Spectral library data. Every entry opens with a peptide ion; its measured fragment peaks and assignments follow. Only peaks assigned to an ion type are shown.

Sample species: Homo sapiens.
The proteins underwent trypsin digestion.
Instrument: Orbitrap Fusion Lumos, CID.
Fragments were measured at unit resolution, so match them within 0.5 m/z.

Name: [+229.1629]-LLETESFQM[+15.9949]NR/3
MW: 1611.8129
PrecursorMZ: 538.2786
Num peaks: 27
289.12 213 y2
343.21 149 b1
356.20 331 y5++
399.45 999 b5-H2O++ or y6++
408.26 169 b5++
436.12 288 y3
451.78 273 b6++
464.24 114 y7++
514.78 120 y8++
516.31 806 b7-H2O++
532.36 909 precursor-H2O+++
564.28 615 y4
565.22 116 y4 isotope
585.31 179 b3
589.30 110 b8++
662.85 551 b9++
668.35 122 b4-H2O
686.45 182 b4
711.30 261 y5
719.78 88 b10++
781.21 73 y6-NH3
798.34 298 y6
799.33 89 y6 isotope
815.44 335 b5
816.43 119 b5 isotope
884.47 214 b6-H2O
902.49 243 b6
Assignment confidence: secure

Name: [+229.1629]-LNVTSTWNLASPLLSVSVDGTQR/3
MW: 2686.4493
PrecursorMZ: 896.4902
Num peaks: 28
461.29 210 y4
556.32 120 b3
576.27 318 y5
636.49 178 y12++
657.34 206 y6-H2O or b4
665.55 325 b10++
675.37 234 y6
680.03 122 y13++
709.07 318 b11++
744.41 228 b5 or y7-H2O
762.46 816 y7
763.42 131 y7 isotope
814.04 408 b13++
828.83 453 y16++
870.58 999 b14++
914.04 128 b15++
948.46 388 y9
949.47 121 y9 isotope
954.65 688 b16-H2O++
963.72 145 b16++ or y18-H2O++
1145.70 216 b8
1258.75 381 b9
1271.79 348 y12
1329.86 289 b10
1330.81 193 b10 isotope
1358.82 147 y13
1416.86 489 b11
1418.03 215 b11 isotope
Assignment confidence: secure

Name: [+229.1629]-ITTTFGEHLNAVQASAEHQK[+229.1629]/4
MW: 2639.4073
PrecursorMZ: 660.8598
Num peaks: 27
321.28 238 y3++
376.31 562 y1
377.31 117 y1 isotope
500.27 134 y7++
504.32 378 y2
505.31 161 y2 isotope
554.99 485 y13+++
558.97 999 b8++
564.43 149 y8++
615.40 474 b9++
641.25 351 y3
642.28 124 y3 isotope
649.39 519 y10++
672.52 248 b10++
706.60 835 y11++
708.34 337 b11++
757.66 266 b12++
763.13 519 y12++
770.34 123 y4
775.42 122 b5-H2O
812.50 251 b13-H2O++
821.69 144 b13++
857.11 135 b14++
928.54 123 y6
979.47 407 b7
980.47 202 b7 isotope
1000.77 405 b17++
Assignment confidence: secure